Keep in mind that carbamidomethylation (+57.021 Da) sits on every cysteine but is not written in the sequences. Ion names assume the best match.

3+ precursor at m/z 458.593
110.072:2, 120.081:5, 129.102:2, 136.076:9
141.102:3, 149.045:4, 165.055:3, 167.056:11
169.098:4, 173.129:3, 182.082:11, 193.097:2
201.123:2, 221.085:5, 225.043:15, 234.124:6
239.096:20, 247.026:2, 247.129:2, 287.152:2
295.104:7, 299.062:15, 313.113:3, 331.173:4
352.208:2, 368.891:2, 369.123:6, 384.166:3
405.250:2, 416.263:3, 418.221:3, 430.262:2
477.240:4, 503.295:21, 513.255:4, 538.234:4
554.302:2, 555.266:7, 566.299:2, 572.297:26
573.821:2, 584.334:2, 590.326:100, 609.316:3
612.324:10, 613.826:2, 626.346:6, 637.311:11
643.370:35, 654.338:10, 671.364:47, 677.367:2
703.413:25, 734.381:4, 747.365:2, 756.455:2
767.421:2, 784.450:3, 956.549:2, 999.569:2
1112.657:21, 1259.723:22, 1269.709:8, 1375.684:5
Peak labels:
ion	m/z
y3 +RQL	416.263
y4 +S	503.295
y5 +S	590.326
y6 +L	703.413
y6++	352.208
y9 +PGV	956.549
y10 +R	1112.657
y11 +F	1259.723
b3 +NFR	418.221
b5 +PG	572.297
b6 +V	671.364
b7 +L	784.450
y5-NH3++	287.152
b5-NH3	555.266
b6-NH3	654.338
b7-NH3	767.421
a2	234.124
a6	643.370
a7	756.455
LS-CO internal	173.129
LS internal	201.123
SSR internal	331.173
imm F	120.081
ID: NFRPGVLSSRQL
Match confidence: 0.99
Modified residues: none; Molecular formula: C60H100N20O17; Monoisotopic mass: 1372.7575 Da; Intensity explained: 63%; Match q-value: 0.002; Species: Homo sapiens; Observed mass: 1372.757 Da; Order not fixed by the main ion series: P4-G5, R10-L12

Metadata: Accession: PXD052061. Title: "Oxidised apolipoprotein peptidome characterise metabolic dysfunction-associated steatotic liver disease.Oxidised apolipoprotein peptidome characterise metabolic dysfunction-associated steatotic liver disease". The biological source of the sample is Homo sapiens. The sample: material: serum. The peptides were not produced by a protease digestion step. The spectra were recorded on Q Exactive.